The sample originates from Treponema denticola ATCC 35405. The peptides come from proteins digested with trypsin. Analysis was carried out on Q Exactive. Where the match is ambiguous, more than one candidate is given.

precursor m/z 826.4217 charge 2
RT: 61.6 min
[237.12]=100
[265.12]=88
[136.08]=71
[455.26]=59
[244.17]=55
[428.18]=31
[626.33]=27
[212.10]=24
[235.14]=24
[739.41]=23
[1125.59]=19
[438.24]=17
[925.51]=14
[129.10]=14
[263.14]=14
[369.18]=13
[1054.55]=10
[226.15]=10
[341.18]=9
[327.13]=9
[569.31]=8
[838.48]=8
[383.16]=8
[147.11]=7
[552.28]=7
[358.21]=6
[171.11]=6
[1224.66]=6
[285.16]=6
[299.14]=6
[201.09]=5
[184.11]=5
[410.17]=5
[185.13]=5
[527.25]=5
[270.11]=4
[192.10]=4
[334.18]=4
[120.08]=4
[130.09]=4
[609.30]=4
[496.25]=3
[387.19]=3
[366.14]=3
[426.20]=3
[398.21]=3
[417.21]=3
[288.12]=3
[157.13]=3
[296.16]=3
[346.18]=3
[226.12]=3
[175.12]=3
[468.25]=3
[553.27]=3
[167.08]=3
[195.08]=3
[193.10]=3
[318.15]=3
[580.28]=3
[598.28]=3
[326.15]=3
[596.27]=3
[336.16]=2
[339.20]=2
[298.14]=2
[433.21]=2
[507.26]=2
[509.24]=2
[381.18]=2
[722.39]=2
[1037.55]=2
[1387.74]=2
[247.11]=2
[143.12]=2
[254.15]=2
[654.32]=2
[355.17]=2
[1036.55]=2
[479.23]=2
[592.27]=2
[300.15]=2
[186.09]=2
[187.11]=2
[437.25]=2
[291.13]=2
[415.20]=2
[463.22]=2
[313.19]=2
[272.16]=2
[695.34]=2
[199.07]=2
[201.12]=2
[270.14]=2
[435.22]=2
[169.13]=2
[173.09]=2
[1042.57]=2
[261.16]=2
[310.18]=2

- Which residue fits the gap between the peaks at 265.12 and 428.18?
  The step is 163.06; tyrosine (Y) has residue mass 163.06 and matches it.

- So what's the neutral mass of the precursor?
  1650.829 Da, calculated as (m/z − 1.00728) × 2.

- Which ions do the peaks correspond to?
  {"147.11": "y1", "244.17": "y2", "358.21": "y3", "455.26": "y4", "569.31": "y5", "626.33": "y6", "739.41": "y7", "838.48": "y8", "925.51": "y9", "1054.55": "y10", "1125.59": "y11", "1224.66": "y12", "265.12": "b2", "428.18": "b3", "527.25": "b4", "598.28": "b5", "129.10": "y1-H2O", "130.09": "y1-NH3", "226.15": "y2-H2O", "341.18": "y3-NH3", "437.25": "y4-H2O", "438.24": "y4-NH3", "552.28": "y5-NH3", "609.30": "y6-NH3", "722.39": "y7-NH3", "1036.55": "y10-H2O", "247.11": "b2-H2O", "410.17": "b3-H2O", "509.24": "b4-H2O", "580.28": "b5-H2O", "237.12": "a2", "143.12": "int VA-CO", "171.11": "int VA", "173.09": "int AE-CO", "184.11": "int NP-CO", "187.11": "int SV", "201.09": "int AE", "212.10": "int NP", "235.14": "int YV-CO", "263.14": "int YV", "270.11": "int AES-H2O", "285.16": "int LGN", "288.12": "int AES", "299.14": "int YY-CO", "300.15": "int VAE", "326.15": "int NPN", "327.13": "int YY", "334.18": "int YVA", "387.19": "int VAES", "463.22": "int YVAE", "136.08": "immonium Y", "1037.55": "y10-H2O M+1"}

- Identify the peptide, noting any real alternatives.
  TYYVAESVLGNPNPK
P(correct): 99%
Close rivals: none